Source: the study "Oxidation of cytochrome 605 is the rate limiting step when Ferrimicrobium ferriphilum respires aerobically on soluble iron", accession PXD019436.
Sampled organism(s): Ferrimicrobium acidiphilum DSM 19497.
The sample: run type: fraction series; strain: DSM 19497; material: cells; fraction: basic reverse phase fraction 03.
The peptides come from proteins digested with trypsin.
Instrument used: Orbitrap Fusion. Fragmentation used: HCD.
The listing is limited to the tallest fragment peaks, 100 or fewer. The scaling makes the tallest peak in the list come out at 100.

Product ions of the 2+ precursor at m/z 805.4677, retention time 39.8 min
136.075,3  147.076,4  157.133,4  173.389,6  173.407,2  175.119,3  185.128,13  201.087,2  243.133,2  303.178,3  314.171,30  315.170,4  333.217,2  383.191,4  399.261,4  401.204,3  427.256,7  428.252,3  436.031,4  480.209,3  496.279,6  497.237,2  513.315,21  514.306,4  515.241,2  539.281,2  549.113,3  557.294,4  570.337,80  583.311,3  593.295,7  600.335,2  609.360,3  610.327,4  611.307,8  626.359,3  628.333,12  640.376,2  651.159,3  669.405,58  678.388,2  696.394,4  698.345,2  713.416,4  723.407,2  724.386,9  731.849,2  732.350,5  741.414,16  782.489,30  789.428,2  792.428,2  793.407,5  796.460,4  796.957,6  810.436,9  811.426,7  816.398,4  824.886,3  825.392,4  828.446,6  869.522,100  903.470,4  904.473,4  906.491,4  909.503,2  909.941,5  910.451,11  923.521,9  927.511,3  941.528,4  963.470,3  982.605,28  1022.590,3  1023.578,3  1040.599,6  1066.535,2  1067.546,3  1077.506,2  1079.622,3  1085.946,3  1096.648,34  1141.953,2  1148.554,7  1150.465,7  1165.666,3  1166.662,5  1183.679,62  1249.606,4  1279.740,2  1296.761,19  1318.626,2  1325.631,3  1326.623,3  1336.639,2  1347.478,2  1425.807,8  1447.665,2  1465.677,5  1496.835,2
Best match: IAELSNLSIVGPLQR (near certain, 99%)
Chemical formula: C71H124N20O22 | Theoretical neutral mass: 1608.9199 Da | Precursor error: +0.6 ppm | Cleavages seen: 13 of 14 | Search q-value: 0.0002 | Protein match: Phenylalanine--tRNA ligase beta subunit (pheT, A0A0D8FSR6) | Protein positions: 390-404
Ion assignments:
175.119 → y(1)
303.178 → y(2)
513.315 → y(4)
570.337 → y(5)
669.405 → y(6)
782.489 → y(7)
869.522 → y(8)
982.605 → y(9)
1096.648 → y(10)
1183.679 → y(11)
1296.761 → y(12)
1425.807 → y(13)
1496.835 → y(14)
185.128 → b(2)
314.171 → b(3)
427.256 → b(4)
628.333 → b(6)
741.414 → b(7)
828.446 → b(8)
941.528 → b(9)
1040.599 → b(10)
1165.666 → y(11)-18
1166.662 → y(11)-17
1279.740 → y(12)-17
640.376 → y(12)-17^2
496.279 → b(5)-18
611.307 → b(6)-17
723.407 → b(7)-18
724.386 → b(7)-17
810.436 → b(8)-18
811.426 → b(8)-17
923.521 → b(9)-18
1022.590 → b(10)-18
1023.578 → b(10)-17
157.133 → a(2)
399.261 → a(4)
600.335 → a(6)
713.416 → a(7)
796.460 → p-18^2
796.957 → p-17^2
201.087 → int. AE
243.133 → int. EL
401.204 → int. AELS
428.252 → int. LSNL